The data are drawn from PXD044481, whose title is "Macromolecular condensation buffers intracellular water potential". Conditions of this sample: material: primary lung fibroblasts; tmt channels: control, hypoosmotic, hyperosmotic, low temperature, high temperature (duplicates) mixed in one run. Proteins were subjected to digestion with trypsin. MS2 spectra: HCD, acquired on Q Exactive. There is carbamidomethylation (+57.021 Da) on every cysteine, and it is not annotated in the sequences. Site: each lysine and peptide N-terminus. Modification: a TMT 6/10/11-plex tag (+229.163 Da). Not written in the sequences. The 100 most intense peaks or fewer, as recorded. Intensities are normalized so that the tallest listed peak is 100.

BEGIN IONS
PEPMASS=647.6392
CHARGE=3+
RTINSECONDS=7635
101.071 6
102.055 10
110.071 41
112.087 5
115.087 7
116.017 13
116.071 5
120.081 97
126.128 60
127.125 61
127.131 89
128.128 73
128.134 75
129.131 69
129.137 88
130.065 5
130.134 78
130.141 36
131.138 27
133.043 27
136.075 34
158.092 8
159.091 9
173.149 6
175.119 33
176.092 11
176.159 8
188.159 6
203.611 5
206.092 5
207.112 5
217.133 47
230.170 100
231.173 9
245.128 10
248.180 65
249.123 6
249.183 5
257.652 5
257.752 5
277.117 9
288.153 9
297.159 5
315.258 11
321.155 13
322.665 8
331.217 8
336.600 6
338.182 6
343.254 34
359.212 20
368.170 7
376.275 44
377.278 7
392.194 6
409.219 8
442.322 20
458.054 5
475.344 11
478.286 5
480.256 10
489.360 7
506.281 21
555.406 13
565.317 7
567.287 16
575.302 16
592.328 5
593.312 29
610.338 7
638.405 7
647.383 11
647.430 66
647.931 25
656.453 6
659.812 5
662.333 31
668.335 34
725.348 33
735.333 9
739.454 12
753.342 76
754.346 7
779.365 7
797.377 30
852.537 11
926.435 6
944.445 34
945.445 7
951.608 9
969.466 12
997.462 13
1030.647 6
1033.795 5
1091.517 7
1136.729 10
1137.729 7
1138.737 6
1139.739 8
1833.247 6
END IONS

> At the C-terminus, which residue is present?
Arginine (R)

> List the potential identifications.
  EFSCPFFETSAAYR (almost certain, 99%)

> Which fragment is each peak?
102.055: E immonium | 112.087: R-17 immonium | 120.081: F immonium | 126.128: reporter ion | 127.125: reporter ion | 127.131: reporter ion | 128.128: reporter ion | 128.134: reporter ion | 129.131: reporter ion | 129.137: reporter ion | 130.134: reporter ion | 130.141: reporter ion | 131.138: reporter ion | 133.043: C(cam) immonium | 136.075: Y immonium | 158.092: y1-17 | 175.119: y1 | 230.170: tag ion | 231.173: tag ion isotope | 321.155: y2-17 | 331.217: a1 | 338.182: y2 | 359.212: b1 | 392.194: y3-17 | 409.219: y3 | 478.286: a2 | 480.256: y4 | 506.281: b2 | 565.317: a3 | 567.287: y5 | 575.302: b3-18 | 593.312: b3 | 668.335: y6 | 725.348: a4 | 735.333: b4-18 | 753.342: b4 | 754.346: b4 isotope | 779.365: y7-18 | 797.377: y7 | 926.435: y8-18 | 944.445: y8 | 945.445: y8 isotope | 969.466: a6 | 997.462: b6 | 1091.517: y9